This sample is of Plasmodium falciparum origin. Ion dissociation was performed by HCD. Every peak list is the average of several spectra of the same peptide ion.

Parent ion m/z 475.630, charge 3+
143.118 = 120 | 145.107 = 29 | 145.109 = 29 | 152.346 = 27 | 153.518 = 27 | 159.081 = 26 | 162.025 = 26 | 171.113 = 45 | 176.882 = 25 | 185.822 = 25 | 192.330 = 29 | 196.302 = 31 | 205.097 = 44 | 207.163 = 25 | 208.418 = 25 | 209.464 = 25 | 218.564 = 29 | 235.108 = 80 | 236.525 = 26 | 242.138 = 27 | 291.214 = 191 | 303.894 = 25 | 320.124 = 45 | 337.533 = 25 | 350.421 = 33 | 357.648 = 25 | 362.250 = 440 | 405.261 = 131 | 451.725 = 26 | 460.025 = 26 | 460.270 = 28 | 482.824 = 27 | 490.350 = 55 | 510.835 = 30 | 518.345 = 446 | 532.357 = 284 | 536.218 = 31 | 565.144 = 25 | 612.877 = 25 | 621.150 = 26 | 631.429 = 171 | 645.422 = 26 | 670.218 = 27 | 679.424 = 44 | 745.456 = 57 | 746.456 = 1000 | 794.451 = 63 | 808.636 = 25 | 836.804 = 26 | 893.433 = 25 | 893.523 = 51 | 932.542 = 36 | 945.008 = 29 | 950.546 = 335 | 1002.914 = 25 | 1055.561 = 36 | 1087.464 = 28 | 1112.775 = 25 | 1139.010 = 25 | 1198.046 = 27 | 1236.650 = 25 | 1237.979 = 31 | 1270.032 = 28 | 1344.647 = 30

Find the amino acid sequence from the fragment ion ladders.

The uncharged mass of the precursor at m/z 475.630 (3+) is 1423.868 Da.

y series, C-terminal end first, starting from the mass of water plus a proton (19.018):
y1 291.214: +272.196 = K(+144.10)
y2 362.250: +71.036 = A
y4 532.357: +170.107 = a gap consistent with A + V, or G + L/I
y5 679.424: +147.067 = F
y6 794.451: +115.027 = D
From: last y ion; to: whole peptide (MH+); difference: 630.42 = an open gap

In the b series, reading runs from the N-terminus and begins at a proton (1.007):
b2 405.261: +404.254 = a gap consistent with F + L/I, after taking off the terminal +144.10
b3 518.345: +113.084 = L/I
b4 631.429: +113.084 = L/I
b5 746.456: +115.027 = D
b6 893.523: +147.067 = F
b7 950.546: +57.023 = G
MH+ - H2O - last b ion: 456.32 = an open gap

From b 950.546, y 362.250 and the neutral mass: 113.09 = L/I

What the steps support is [404.254 Da]LLDFGLAK(+144.10); they leave the rest open. Each L may be isoleucine.

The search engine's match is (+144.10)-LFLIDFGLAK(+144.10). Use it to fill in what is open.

(+144.10)-LF accounts for the 404.254 gap (calc. 404.255).
Its calculated mass is 1423.868 Da, and the precursor gives 1423.868.

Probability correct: 99%
Fragment matches: {"143.118": "int. GL-CO", "145.109": "tag ion", "171.113": "int. GL", "205.097": "int. FG", "291.214": "y1", "320.124": "int. DFG", "362.250": "y2", "405.261": "b2", "490.350": "a3", "518.345": "b3", "532.357": "y4", "631.429": "b4", "679.424": "y5", "746.456": "b5", "794.451": "y6", "893.523": "b6", "932.542": "b7-H2O", "950.546": "b7"}